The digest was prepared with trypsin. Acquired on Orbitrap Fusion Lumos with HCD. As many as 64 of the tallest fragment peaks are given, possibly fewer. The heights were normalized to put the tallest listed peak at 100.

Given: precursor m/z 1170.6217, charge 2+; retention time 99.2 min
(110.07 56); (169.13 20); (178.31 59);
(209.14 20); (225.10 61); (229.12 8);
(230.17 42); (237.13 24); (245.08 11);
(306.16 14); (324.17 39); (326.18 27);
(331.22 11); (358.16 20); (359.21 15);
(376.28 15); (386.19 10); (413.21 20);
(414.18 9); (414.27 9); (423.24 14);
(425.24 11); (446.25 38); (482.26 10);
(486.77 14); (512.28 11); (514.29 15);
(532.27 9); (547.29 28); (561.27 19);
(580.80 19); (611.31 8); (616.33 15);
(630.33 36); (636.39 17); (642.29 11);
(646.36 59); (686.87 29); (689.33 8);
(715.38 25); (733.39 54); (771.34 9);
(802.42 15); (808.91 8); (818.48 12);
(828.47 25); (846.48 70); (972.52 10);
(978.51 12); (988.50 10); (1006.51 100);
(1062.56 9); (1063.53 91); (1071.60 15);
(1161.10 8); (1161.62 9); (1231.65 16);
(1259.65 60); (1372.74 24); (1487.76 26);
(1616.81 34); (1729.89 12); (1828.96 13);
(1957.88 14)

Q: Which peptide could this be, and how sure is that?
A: [TMT6plex]-TDTVSLC[Carbamidomethyl]GPVIDEIVVSHVA (99%)

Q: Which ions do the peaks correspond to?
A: 110.07 = imm(H), 209.14 = internal-HV-CO, 225.10 = internal-SH, 229.12 = internal-ID, 230.17 = whole tag, 237.13 = internal-HV, 245.08 = internal-DE, 306.16 = internal-VSH-H2O, 324.17 = internal-VSH, 326.18 = y(3), 331.22 = b(1), 358.16 = internal-IDE, 413.21 = y(4), 414.18 = internal-C[Carbamidomethyl]GPV, 423.24 = internal-VVSH, 425.24 = internal-PVID, 446.25 = b(2), 512.28 = y(5), 547.29 = b(3), 646.36 = b(4), 715.38 = b(5)-H2O, 733.39 = b(5), 818.48 = a(6), 828.47 = b(6)-H2O, 846.48 = b(6), 978.51 = a(7), 988.50 = b(7)-H2O, 1006.51 = b(7), 1063.53 = b(8), 1161.62 = precursor-H2O++, 1231.65 = a(10), 1259.65 = b(10), 1372.74 = b(11), 1487.76 = b(12), 1616.81 = b(13), 1729.89 = b(14), 1828.96 = b(15)
Another precursor seems to contribute: [TMT6plex]-SEDGAIWLSPSMLSPYK[TMT6plex] (2+), giving 376.28 = y(1), 561.27 = b(3), 636.39 = y(3), 689.33 = b(5), 802.42 = b(6)